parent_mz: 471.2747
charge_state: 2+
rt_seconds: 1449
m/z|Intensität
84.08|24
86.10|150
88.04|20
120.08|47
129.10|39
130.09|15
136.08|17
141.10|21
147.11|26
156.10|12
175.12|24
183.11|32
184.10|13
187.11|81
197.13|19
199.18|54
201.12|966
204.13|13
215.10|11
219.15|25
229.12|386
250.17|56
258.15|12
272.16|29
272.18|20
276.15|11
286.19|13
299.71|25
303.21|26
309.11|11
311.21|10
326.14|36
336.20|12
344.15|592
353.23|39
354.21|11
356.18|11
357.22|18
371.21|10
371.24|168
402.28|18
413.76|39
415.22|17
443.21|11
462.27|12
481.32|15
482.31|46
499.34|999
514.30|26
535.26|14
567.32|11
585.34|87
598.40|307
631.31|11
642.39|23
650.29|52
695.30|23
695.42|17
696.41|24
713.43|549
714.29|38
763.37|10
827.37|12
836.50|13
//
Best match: EVVDKVPR
Confidence in the match: fair, 75%
Precursor neutral mass: 940.535 Da
Ions assigned: y1+ (175.12), y3+ (371.24), y4+ (499.34), y4++ (250.17), y6+ (713.43), y6++ (357.22), b2+ (229.12), b4+ (443.21), y3-H2O+ (353.23), y3-NH3+ (354.21), y4-H2O+ (481.32), y4-NH3+ (482.31), y6-H2O+ (695.42), y6-NH3+ (696.41), a2+ (201.12), a4+ (415.22), precursor-H2O++ (462.27), int VD-CO (187.11), int VP (197.13), int VD (215.10), imm. K-NH3 (84.08), imm. D (88.04)

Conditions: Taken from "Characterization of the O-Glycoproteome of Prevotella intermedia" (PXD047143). Sample species: Prevotella intermedia ATCC 25611 = DSM 20706. Enzymatic digestion was performed using trypsin. The instrument was Orbitrap Fusion Lumos.